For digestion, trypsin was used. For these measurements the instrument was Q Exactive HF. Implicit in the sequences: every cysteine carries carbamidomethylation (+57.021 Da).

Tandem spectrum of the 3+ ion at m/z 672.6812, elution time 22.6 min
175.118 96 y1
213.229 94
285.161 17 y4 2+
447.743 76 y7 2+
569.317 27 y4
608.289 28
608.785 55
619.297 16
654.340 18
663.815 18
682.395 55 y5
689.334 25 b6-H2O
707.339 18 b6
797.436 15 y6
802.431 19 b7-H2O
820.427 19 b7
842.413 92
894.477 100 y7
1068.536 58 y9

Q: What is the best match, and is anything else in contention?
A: ELQHQALQSSPDLHKER, 99%